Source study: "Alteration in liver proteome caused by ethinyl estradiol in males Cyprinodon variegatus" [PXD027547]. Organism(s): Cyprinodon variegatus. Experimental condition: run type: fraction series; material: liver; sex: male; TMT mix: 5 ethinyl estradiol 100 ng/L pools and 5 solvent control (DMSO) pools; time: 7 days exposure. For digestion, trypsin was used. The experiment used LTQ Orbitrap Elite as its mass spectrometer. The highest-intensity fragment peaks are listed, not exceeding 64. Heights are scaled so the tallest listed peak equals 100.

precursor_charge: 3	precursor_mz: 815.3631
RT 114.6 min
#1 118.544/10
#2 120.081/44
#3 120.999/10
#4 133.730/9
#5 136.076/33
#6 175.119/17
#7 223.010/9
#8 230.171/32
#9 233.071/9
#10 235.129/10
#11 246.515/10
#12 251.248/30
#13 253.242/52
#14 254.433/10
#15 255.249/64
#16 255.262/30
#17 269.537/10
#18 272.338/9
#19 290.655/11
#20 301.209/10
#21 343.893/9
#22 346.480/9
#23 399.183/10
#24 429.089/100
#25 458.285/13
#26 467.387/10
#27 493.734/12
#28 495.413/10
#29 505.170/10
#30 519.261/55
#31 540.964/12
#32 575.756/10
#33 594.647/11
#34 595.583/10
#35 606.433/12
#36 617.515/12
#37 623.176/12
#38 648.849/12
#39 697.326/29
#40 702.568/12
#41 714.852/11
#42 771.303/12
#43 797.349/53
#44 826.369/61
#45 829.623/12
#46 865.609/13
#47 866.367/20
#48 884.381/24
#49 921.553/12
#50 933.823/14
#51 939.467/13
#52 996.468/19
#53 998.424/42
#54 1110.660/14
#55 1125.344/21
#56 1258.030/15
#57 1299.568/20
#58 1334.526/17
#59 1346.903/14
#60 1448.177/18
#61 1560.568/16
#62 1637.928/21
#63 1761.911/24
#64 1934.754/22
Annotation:
175.12	y1
697.33	y7
826.37	y8
996.47	y10
1299.57	y13
519.26	b3
797.35	b5
884.38	b6
998.42	b7
866.37	b6-H2O
120.08	immonium F
136.08	immonium Y
230.17	cleaved tag
Top candidate: (+229.16)-SSDYDSNFDTSGLESSYAGGR
Est. probability: 0.99
Alternative assignments: -
Formula: C99[13C]4H151N26[15N]O42
Calculated monoisotopic mass: 2443.0614 Da
Backbone bonds with an ion: 9 of 20
Source protein: Complement factor H-related protein 5-like (A0A3Q2GM53)
Protein positions: 29-49
Taxon: Cyprinodon variegatus
Neutral mass: 2443.067 Da
Order not fixed by the main ion series: S1-D3, Y4-D5, D9-S11, G12-L13, S15-G20